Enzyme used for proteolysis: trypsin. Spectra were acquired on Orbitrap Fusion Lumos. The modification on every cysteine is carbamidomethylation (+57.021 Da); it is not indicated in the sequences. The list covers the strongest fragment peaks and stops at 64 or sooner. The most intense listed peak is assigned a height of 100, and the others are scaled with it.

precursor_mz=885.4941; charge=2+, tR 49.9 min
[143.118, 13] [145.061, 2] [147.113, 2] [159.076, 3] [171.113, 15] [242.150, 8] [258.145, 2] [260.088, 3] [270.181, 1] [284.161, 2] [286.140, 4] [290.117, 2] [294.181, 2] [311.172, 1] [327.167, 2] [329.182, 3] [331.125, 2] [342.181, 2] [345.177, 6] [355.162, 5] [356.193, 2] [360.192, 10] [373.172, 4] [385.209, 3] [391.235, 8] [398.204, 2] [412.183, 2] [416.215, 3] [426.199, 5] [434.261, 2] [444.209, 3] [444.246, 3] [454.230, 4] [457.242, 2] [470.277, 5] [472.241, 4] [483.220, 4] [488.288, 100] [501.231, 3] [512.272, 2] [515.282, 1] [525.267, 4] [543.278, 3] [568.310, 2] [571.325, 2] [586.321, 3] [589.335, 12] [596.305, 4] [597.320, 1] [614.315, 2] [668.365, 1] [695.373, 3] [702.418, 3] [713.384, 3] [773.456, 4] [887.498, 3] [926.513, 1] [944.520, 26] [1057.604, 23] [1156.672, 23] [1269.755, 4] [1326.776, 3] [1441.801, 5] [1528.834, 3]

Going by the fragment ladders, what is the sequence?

With m/z 885.4941 and charge 2+, the precursor has a neutral mass of 1768.974 Da.

Beginning at water plus a proton (19.018), read the y ions from the C-terminus:
y1 147.113: +128.095 = K
y2 294.181: +147.068 = F
y3 391.235: +97.054 = P
y4 488.288: +97.053 = P
y5 589.335: +101.047 = T
y6 702.418: +113.083 = L/I
y7 773.456: +71.038 = A
y8 887.498: +114.042 = N
y9 944.520: +57.022 = G
y10 1057.604: +113.084 = L/I
y11 1156.672: +99.068 = V
y12 1269.755: +113.083 = L/I
y13 1326.776: +57.021 = G
y14 1441.801: +115.025 = possibly D
y15 1528.834: +87.033 = S
Difference between MH+ and the last y ion: 241.15 = a gap, perhaps L/I + Q

The b-ion series, read from the N-terminus, with a start of 1.007 (one proton):
b2 171.113: +170.106 = a gap, perhaps A + V, or G + L/I
b3 242.150: +71.037 = A
b4 329.182: +87.032 = S
b5 444.209: +115.027 = possibly D
b6 501.231: +57.022 = G
b7 614.315: +113.084 = L/I
b8 713.384: +99.069 = V

That gives (170.106 Da)AS(115.027 Da)GLVLGNALTPPFK; these steps do not settle the rest. Leu and Ile weigh the same, so both are written L.

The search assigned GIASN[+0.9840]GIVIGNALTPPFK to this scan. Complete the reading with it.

170.106: GI, 170.106 by calculation
115.027: N[+0.9840], 115.027 by calculation
Whole peptide: calculated 1768.972 Da, measured 1768.974.

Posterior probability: 0.99
Peak assignments: 488.288 -> y4; 944.520 -> y9; 1057.604 -> y10; 1156.672 -> y11; 171.113 -> b2; 143.118 -> a2; 589.335 -> y5; 391.235 -> y3; 242.150 -> b3; 1441.801 -> y14; 470.277 -> y4-H2O; 426.199 -> b5-H2O; 483.220 -> b6-H2O; 286.140 -> internal N[+0.9840]GI; 1269.755 -> y12; 596.305 -> b7-H2O; 373.172 -> internal SN[+0.9840]GI; 773.456 -> y7; 385.209 -> internal N[+0.9840]GIV; 444.209 -> b5; 159.076 -> internal AS; 586.321 -> a7; 416.215 -> a5; 1528.834 -> y15; 702.418 -> y6; 713.384 -> b8; 329.182 -> b4; 695.373 -> b8-H2O; 260.088 -> internal SN[+0.9840]G; 1326.776 -> y13; 501.231 -> b6; 887.498 -> y8; 614.315 -> b7; 342.181 -> internal PPF; 571.325 -> y5-H2O; 294.181 -> y2; 356.193 -> internal IGNA; 147.113 -> y1; 331.125 -> internal ASN[+0.9840]G; 270.181 -> internal GIV; 311.172 -> b4-H2O; 926.513 -> y9-H2O